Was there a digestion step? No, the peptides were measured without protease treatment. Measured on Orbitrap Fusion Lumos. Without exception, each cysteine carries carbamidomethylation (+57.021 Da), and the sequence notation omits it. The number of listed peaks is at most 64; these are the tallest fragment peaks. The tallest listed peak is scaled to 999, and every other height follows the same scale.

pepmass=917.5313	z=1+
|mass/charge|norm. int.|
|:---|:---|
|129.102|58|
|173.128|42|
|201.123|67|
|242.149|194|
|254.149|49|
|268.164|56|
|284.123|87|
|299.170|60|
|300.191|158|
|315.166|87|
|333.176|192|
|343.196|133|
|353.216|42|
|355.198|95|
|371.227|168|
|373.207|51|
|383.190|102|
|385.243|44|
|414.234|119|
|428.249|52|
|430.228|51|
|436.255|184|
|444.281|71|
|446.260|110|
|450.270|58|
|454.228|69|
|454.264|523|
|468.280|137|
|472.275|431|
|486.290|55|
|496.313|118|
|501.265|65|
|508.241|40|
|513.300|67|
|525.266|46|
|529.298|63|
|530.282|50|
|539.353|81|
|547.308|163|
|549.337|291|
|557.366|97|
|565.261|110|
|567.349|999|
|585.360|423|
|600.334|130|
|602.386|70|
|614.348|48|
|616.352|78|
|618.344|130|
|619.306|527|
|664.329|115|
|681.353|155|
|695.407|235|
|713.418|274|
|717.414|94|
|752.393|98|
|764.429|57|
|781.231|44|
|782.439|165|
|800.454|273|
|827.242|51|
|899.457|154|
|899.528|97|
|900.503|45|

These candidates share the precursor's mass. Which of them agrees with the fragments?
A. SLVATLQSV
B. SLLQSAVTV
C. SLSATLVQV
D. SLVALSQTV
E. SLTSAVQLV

Answer: A (SLVATLQSV).

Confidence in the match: high
Labelled peaks: 173.128 a2; 201.123 b2; 242.149 internal LQ; 300.191 b3; 315.166 y3-H2O; 333.176 y3; 343.196 internal TLQ; 353.216 b4-H2O; 371.227 b4; 385.243 internal LVAT; 414.234 internal ATLQ; 428.249 y4-H2O; 430.228 internal TLQS; 444.281 a5; 446.260 y4; 454.264 b5-H2O; 472.275 b5; 529.298 y5-H2O; 530.282 y5-NH3; 547.308 y5; 557.366 a6; 567.349 b6-H2O; 585.360 b6; 600.334 y6-H2O; 618.344 y6; 695.407 b7-H2O; 713.418 b7; 717.414 y7; 782.439 b8-H2O; 800.454 b8; 900.503 p-NH3